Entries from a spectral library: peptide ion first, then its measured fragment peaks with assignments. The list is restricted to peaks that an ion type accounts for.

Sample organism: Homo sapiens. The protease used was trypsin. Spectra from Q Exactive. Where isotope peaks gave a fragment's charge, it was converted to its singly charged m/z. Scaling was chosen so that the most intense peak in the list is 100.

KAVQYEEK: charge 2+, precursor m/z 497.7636
* 101.071 Th, 5.3 imm Q
* 101.108 Th, 5.4 a(1)
* 102.055 Th, 6.4 imm E
* 129.102 Th, 100.0 y(1)-18
* 130.086 Th, 20.1 y(1)-17
* 136.075 Th, 99.8 imm Y
* 147.113 Th, 23.5 y(1)
* 171.113 Th, 4.0 internal AV
* 183.113 Th, 4.1 b(2)-17
* 258.145 Th, 9.5 y(2)-18
* 259.092 Th, 4.4 internal EE
* 276.154 Th, 15.5 y(2)
* 299.171 Th, 4.3 internal AVQ
* 568.257 Th, 13.2 y(4)
* 679.289 Th, 3.7 y(5)-17
* 696.313 Th, 4.8 y(5)
* 795.387 Th, 20.8 y(6)
* 866.427 Th, 42.8 y(7)
Est. probability: 99%

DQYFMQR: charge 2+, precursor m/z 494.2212
* 104.053 Th, 5.1 imm M
* 120.081 Th, 15.5 imm F
* 136.075 Th, 61.4 imm Y
* 175.119 Th, 28.2 y(1)
* 216.097 Th, 7.0 a(2)
* 226.082 Th, 9.2 b(2)-18
* 227.066 Th, 18.9 b(2)-17
* 244.092 Th, 46.2 b(2)
* 260.104 Th, 5.8 internal MQ
* 283.143 Th, 5.8 internal YF-28
* 286.149 Th, 14.2 y(2)-17
* 303.177 Th, 10.9 y(2)
* 311.137 Th, 7.3 internal YF
* 417.190 Th, 7.1 y(3)-17
* 434.217 Th, 38.0 y(3)
* 581.285 Th, 66.9 y(4)
* 727.320 Th, 5.7 y(5)-17
* 744.348 Th, 100.0 y(5)
* 855.381 Th, 9.7 y(6)-17
Est. probability: 99%